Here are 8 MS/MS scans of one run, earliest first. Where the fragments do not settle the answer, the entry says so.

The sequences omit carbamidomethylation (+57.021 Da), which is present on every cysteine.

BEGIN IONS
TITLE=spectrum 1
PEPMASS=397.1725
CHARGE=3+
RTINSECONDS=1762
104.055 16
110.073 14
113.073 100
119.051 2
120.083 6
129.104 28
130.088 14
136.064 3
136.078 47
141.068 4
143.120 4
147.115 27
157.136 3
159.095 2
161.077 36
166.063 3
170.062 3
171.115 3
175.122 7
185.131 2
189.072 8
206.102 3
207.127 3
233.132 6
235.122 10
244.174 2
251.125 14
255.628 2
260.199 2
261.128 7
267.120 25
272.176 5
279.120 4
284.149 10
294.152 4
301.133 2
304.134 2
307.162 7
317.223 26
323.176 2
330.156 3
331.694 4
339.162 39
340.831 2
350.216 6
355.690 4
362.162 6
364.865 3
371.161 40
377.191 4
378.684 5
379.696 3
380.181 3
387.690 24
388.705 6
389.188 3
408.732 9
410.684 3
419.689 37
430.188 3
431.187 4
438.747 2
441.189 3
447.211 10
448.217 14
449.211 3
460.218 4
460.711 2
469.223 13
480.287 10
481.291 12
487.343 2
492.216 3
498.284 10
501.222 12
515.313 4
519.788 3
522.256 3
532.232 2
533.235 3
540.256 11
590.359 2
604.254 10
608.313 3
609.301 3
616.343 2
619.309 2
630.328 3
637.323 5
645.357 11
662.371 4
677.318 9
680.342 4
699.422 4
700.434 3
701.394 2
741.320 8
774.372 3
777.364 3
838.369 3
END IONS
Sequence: GMYPHYM[Oxidation]M[Oxidation]K (99%)
Calculated mass: 1188.4766 Da | Backbone bonds with an ion: 7 of 8 | Order taken from the database: G1-M2
Assigned peaks: immonium M 104.055, immonium H 110.073, y1-H2O 129.104, y1-NH3 130.088, immonium Y 136.078, y1 147.115, a2 161.077, b2 189.072, y2 294.152, y5-CH4SO++ 339.162, y5++ 371.161, y3-CH4SO 377.191, y6-CH4SO++ 387.690, y6++ 419.689, y3 441.189, y7-CH4SO++ 469.223, y7++ 501.222, y4-CH4SO 540.256, y4 604.254, y5-CH4SO 677.318, y5 741.320, y6-CH4SO 774.372, y6 838.369

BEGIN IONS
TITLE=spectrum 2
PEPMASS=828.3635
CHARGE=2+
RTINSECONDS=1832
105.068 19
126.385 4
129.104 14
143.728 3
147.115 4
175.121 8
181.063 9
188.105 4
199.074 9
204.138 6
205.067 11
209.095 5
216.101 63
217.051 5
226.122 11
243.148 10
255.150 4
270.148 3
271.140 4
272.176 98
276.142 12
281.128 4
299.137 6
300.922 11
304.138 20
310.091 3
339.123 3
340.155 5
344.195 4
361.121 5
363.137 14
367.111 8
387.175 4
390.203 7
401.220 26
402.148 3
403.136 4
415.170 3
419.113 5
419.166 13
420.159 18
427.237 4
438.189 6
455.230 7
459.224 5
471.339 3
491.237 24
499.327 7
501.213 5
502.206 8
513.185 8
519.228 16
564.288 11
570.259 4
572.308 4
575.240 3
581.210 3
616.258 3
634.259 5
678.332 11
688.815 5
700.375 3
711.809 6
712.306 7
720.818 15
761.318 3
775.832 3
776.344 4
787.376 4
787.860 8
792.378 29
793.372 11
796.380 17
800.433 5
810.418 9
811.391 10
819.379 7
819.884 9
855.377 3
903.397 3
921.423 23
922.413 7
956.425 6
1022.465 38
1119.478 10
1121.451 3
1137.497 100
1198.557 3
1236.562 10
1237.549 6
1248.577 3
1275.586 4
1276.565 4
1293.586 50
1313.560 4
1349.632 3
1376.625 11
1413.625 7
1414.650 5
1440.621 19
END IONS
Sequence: SQM[Oxidation]GVDTENNYEPR (99%)
Calculated mass: 1654.6893 Da | Backbone bonds with an ion: 12 of 13 | Order taken from the database: S1-Q2
Assigned peaks: y1 175.121, a2 188.105, b2-NH3 199.074, internal M[Oxidation]G 205.067, b2 216.101, y2-NH3 255.150, y2 272.176, b3-CH4SO 299.137, internal M[Oxidation]GV 304.138, b3 363.137, y3 401.220, b4-H2O 402.148, b4-NH3 403.136, internal M[Oxidation]GVD 419.166, b4 420.159, b5-CH4SO 455.230, a5 491.237, b5-H2O 501.213, b5-NH3 502.206, b5 519.228, y4 564.288, b6-CH4SO 570.259, b6-H2O 616.258, b6 634.259, y5 678.332, y12-CH4SO++ 688.815, y12-H2O++ 711.809, y12-NH3++ 712.306, y12++ 720.818, y13-H2O++ 775.832, y13-NH3++ 776.344, y6 792.378, y7-H2O 903.397, y7 921.423, y8 1022.465, y9-H2O 1119.478, y9 1137.497, y10 1236.562, y11-H2O 1275.586, y11-NH3 1276.565, y11 1293.586, y12-CH4SO 1376.625, y12 1440.621

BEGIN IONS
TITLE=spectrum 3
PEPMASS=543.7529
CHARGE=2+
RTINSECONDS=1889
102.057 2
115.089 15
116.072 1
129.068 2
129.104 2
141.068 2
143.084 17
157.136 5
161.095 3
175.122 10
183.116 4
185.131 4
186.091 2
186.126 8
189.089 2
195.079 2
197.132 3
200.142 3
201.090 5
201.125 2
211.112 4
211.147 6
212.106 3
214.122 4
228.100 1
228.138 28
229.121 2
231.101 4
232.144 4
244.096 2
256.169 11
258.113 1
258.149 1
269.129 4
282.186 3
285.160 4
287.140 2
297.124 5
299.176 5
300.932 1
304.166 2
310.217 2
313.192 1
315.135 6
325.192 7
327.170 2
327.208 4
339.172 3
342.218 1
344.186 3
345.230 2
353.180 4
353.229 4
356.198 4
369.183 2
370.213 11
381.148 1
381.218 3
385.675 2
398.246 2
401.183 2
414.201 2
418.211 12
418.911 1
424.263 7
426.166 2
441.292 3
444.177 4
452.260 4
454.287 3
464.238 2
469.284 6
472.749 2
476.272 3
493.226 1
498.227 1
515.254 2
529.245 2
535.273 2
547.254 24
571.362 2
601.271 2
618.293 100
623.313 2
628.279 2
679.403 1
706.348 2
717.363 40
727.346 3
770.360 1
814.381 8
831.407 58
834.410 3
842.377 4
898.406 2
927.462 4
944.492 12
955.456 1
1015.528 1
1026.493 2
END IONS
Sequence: TSGAM[Oxidation]M[Oxidation]MLGR (85%)
Calculated mass: 1085.4668 Da | Backbone bonds with an ion: 8 of 9 | Order taken from the database: G3-A4
Assigned peaks: a2 161.095, y1 175.122, b2 189.089, b3-H2O 228.100, y2 232.144, y3 345.230, y6++ 385.675, y4 476.272, y9++ 493.226, y5 623.313, y6-CH4SO 706.348, y8-CH4SO 834.410, y8 898.406
Apparently also in the isolation window: AALNVAENER (2+), giving b2 143.084, b3 256.169, y2 304.166, b4 370.213, y3 418.211, b5 469.284, y4 547.254, y5 618.293, y6 717.363, y7 831.407, y8 944.492, y9 1015.528

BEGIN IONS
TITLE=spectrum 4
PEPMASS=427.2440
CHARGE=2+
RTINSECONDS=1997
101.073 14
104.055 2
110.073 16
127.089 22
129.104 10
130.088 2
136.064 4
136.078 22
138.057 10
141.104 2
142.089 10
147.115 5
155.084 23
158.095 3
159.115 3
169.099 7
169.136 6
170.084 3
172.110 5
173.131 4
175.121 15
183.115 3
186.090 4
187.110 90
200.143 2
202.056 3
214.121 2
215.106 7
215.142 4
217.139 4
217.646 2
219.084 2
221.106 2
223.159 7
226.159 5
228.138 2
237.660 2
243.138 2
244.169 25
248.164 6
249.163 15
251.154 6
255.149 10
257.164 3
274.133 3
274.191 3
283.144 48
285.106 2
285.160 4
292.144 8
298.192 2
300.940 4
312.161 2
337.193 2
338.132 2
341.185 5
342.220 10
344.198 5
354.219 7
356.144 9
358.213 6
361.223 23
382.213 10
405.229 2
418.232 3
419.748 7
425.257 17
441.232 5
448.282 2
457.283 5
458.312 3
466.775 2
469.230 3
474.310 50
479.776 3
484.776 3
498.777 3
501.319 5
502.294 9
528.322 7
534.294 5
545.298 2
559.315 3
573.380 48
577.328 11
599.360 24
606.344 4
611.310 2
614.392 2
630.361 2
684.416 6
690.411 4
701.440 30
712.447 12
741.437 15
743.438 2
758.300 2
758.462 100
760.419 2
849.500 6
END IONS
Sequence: YIESITK (80%)
Assigned peaks: y1-H2O 129.104, y1-NH3 130.088, immonium Y 136.078, y1 147.115, y2 248.164, a2 249.163, y6-NH3++ 337.193, y4 448.282, y5-H2O 559.315, y5 577.328, y6 690.411
Apparently also in the isolation window: DVAM[Oxidation]HIAAVNPK (3+), giving b2 215.106, y2 244.169, y3 358.213, y4 457.283, y5 528.322, y6 599.360, y7 712.447, y8 849.500

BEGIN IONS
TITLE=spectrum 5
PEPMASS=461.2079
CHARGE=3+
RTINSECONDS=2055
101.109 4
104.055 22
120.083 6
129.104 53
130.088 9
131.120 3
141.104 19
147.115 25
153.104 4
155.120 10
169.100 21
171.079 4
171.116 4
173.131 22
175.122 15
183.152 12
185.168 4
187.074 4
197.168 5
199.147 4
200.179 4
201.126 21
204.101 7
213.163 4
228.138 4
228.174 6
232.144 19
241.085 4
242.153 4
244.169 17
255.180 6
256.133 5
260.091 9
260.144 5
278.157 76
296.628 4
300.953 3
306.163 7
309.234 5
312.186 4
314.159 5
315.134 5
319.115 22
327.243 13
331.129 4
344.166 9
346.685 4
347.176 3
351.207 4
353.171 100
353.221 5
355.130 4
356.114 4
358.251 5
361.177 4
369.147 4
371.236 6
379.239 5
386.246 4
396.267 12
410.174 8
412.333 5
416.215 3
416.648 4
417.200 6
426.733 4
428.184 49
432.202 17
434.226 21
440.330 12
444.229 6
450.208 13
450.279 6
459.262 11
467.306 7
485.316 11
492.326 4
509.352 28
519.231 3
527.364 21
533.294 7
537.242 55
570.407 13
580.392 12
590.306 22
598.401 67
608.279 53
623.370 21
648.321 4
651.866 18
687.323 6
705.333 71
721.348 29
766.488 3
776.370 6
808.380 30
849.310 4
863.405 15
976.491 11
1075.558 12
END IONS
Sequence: MM[Oxidation]HGFNDVQMR (70%) / M[Oxidation]MHGFNDVQMR (20%)
Assigned peaks, taking the likeliest candidate: immonium M 104.055, immonium F 120.083, y1 175.122, y2 306.163, y3-H2O 416.215, b7-NH3++ 416.648, y3-NH3 417.200, y3 434.226, y4 533.294, y5 648.321, b7 849.310

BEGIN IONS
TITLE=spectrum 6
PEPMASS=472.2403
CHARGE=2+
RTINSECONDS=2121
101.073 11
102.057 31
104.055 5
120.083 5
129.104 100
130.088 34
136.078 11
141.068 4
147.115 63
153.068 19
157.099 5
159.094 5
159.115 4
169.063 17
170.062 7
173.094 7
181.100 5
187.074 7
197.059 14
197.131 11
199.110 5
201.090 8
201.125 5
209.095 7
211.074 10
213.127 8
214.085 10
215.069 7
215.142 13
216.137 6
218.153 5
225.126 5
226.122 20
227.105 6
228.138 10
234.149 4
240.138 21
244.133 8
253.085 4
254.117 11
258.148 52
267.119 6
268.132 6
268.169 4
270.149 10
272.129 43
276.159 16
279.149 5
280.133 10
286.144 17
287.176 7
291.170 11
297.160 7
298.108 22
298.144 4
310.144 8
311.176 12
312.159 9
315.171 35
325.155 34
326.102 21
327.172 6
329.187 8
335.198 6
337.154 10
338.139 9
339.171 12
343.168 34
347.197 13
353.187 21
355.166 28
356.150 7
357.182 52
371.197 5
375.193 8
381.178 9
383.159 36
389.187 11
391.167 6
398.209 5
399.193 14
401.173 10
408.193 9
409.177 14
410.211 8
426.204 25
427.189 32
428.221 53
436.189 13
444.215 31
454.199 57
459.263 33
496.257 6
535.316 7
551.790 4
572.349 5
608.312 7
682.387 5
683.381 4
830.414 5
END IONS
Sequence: M[Oxidation]NFSITSK (75%)
Assigned peaks: immonium M 104.055, immonium F 120.083, y1-H2O 129.104, y1-NH3 130.088, y1 147.115, y2-H2O 216.137, y2 234.149, y3 335.198, y5 535.316, y6 682.387

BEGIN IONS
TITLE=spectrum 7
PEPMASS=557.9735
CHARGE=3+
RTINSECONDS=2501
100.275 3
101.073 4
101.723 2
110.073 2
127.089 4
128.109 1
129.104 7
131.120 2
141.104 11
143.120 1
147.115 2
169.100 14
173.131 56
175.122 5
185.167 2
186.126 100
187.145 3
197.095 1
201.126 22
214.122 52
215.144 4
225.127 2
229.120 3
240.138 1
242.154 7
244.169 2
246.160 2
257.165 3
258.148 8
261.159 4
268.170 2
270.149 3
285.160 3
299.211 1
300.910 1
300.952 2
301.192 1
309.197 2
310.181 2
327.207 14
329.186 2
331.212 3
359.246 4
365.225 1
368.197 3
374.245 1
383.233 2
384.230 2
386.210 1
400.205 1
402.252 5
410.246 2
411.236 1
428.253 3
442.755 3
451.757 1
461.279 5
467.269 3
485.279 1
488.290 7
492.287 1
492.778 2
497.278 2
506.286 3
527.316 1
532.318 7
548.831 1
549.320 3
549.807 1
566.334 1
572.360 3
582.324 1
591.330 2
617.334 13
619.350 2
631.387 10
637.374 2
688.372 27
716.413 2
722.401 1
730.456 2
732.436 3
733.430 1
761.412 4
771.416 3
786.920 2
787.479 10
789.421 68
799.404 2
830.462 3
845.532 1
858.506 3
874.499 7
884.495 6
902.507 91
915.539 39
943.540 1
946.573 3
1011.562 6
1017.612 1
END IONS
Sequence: VEYVHTINGSGLAVGR (90%)
Calculated mass: 1670.8740 Da | Backbone bonds with an ion: 10 of 15 | Order taken from the database: Y3-V4, H5-T6, G9-S10, G11-L12, V14-G15
Assigned peaks: immonium H 110.073, y1 175.122, a2 201.126, b2 229.120, y3 331.212, y4 402.252, y6 572.360, y12-H2O++ 582.324, y12++ 591.330, y8 716.413, y14++ 722.401, y15++ 786.920, y9 830.462, y10 943.540
Apparently also in the isolation window: NVLTAEEIAR (2+), giving b2 214.122, y2 246.160, b3 327.207, y3 359.246, b4 428.253, y4 488.290, y5 617.334, y6 688.372, y7 789.421, y8 902.507

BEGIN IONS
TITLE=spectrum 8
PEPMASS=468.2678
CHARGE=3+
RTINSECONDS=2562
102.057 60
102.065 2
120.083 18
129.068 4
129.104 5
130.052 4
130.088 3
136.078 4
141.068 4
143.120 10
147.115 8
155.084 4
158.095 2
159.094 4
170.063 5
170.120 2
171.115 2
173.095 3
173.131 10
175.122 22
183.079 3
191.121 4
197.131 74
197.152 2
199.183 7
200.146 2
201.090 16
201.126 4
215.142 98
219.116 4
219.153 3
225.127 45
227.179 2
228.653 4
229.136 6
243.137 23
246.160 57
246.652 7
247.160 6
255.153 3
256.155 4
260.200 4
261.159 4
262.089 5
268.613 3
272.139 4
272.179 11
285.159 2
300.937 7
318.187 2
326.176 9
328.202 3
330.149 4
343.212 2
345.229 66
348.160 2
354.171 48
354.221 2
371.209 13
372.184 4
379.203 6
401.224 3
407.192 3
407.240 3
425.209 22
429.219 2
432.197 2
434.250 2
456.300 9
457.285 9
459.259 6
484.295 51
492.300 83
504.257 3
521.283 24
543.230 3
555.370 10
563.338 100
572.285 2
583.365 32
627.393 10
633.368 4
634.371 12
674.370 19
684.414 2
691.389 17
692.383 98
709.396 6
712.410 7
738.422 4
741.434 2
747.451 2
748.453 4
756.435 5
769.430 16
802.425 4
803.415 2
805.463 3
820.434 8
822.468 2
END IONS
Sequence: DRVIVEGINM[Oxidation]IK (99%)
Calculated mass: 1401.7650 Da | Backbone bonds with an ion: 10 of 11 | Order taken from the database: D1-R2
Assigned peaks: immonium E 102.057, y1-H2O 129.104, y1-NH3 130.088, y1 147.115, y2 260.200, b2 272.139, a3 343.212, b3 371.209, y3 407.240, a4 456.300, y4-CH4SO 457.285, b4 484.295, y4-NH3 504.257, y4 521.283, a5 555.370, b5 583.365, y6-CH4SO 627.393, y5 634.371, y6-NH3 674.370, a6 684.414, y6 691.389, b6 712.410, a7 741.434, y7-CH4SO 756.435, b7 769.430, y7-H2O 802.425, y7-NH3 803.415, y7 820.434
Apparently also in the isolation window: ELEAFVAR (2+), giving y1 175.122, b2 243.137, y2 246.160, y3 345.229, b3 372.184, y4 492.300, y5 563.338, y6 692.383, y7 805.463

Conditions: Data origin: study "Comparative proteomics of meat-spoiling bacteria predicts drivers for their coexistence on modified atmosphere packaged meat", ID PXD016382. The proteins had been digested by trypsin. Fragment spectra were generated by HCD and measured on Q Exactive HF-X.